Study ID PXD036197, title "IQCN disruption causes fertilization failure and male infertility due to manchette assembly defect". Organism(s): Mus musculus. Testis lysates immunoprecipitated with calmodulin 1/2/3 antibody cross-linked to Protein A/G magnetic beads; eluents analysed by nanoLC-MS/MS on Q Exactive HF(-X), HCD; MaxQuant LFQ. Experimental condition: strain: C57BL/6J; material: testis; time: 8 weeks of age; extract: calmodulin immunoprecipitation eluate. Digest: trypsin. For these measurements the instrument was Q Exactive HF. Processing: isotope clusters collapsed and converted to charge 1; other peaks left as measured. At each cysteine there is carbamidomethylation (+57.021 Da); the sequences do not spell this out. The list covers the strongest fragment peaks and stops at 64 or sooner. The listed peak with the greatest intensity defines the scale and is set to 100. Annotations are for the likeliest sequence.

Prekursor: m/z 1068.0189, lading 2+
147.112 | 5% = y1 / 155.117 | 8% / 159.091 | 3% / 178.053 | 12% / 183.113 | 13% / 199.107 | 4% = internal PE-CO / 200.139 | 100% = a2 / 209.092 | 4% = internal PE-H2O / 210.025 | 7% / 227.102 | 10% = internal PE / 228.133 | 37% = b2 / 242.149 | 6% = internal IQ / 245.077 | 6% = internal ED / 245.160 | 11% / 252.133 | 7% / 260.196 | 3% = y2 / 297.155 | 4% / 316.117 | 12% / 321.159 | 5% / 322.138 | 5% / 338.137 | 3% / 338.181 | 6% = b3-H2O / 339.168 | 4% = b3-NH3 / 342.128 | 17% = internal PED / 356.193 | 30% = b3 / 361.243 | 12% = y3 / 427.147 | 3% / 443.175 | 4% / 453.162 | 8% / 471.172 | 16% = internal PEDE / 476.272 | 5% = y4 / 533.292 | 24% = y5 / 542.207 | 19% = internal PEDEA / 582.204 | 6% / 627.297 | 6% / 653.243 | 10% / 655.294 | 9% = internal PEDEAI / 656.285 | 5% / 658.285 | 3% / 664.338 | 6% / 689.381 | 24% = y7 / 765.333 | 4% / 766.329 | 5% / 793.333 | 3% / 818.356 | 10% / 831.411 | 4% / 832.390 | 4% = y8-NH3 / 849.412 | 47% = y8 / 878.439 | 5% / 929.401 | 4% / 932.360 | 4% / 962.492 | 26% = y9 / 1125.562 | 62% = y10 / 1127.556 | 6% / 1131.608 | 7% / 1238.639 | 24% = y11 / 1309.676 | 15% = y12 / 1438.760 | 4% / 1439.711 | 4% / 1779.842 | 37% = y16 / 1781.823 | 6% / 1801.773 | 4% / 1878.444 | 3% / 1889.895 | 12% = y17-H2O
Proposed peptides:
1) NIQPEDEAIYICGVGDTIK, firm, 99%
Elemental formula: C92H147N23O33S | Precursor mass error: -0.9 ppm | Matched intensity: 73% | Cleavages seen: 13 of 18 | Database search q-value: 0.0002 | Organism: Mus musculus | Peptide ends: one end was not made by the enzyme | Residues whose order the peaks leave open: N1-I2, P4-E7, G13-V14